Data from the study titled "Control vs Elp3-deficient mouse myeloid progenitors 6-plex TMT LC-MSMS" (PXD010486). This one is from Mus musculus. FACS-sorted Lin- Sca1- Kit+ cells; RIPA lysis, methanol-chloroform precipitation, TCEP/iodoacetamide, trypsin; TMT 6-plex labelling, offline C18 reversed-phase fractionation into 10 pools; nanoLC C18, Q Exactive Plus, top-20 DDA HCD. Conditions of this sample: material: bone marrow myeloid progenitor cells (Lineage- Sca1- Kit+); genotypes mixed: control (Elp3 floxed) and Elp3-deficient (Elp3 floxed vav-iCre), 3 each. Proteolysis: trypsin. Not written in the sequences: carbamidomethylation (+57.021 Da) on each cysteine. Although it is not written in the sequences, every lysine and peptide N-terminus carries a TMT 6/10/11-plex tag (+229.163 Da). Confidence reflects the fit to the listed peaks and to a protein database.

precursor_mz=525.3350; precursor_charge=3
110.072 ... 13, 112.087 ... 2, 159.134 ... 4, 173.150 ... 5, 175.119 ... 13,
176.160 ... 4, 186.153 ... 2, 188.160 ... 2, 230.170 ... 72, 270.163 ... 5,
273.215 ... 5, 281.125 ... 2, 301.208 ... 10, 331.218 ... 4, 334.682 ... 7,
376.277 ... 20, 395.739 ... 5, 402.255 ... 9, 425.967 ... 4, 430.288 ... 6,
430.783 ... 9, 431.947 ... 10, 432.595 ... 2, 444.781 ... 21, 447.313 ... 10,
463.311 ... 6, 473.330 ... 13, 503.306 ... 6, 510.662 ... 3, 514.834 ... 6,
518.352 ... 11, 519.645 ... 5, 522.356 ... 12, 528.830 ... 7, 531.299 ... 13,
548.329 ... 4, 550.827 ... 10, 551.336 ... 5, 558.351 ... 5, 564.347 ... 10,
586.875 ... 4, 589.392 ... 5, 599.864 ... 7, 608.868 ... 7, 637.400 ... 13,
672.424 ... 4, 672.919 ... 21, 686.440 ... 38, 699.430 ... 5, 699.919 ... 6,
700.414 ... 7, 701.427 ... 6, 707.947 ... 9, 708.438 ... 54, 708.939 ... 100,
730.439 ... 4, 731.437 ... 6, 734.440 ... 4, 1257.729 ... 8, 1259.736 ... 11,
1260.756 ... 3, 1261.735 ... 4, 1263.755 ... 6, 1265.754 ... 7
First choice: ATEKPAAAK (almost certain)
Modified residues: only the fixed ones; Chemical formula: C62[13C]12H127N14[15N]3O19; Calculated monoisotopic mass: 1572.9808 Da; Precursor mass error: +1.5 ppm; Intensity explained: 40%; Bonds covered: 8 of 8; Species: Mus musculus; Peptide ends: one end was not made by the enzyme
What each peak is:
376.277	y1
447.313	y2
518.352	y3
589.392	y4
686.440	y5
522.356	y6^2
586.875	y7^2
637.400	y8^2
301.208	b1
402.255	b2
531.299	b3
444.781	b4^2
528.830	b6^2
564.347	b7^2
599.864	b8^2
430.288	y2-NH3
273.215	a1
503.306	a3
230.170	tag ion